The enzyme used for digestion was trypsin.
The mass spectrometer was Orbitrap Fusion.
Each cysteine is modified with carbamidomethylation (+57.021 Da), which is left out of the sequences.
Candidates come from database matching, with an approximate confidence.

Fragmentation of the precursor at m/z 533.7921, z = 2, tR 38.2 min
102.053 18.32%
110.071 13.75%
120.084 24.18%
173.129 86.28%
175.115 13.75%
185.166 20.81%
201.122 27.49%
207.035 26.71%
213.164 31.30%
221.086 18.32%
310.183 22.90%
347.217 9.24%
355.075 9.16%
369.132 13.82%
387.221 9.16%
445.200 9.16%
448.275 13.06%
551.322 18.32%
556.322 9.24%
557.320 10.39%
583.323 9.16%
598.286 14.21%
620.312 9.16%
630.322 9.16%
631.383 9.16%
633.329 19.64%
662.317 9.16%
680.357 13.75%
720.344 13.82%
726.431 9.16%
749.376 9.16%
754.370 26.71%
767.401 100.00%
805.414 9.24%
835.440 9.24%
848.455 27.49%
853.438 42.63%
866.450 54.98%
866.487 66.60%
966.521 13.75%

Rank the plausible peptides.
SLVSEGFTVK
Assignment confidence: almost certain

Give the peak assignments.
102.053 = Imm-E | 120.084 = Imm-F | 173.129 = a2 | 201.122 = b2 | 387.221 = b4 | 551.322 = y5 | 680.357 = y6 | 720.344 = b7 | 749.376 = y7-H2O | 767.401 = y7 | 848.455 = y8-H2O | 866.450 = y8

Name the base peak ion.
m/z 767.401 represents y7, namely the last 7 residues (SEGFTVK), charge 1+.

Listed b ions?
b2, b4 and b7.

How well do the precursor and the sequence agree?
Error in ppm: -0.9 (calculated m/z 533.7926).

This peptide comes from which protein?
PACRG isoform 1 (PACRG, A0A6D2X7E6, Pan troglodytes), residues 36 to 45.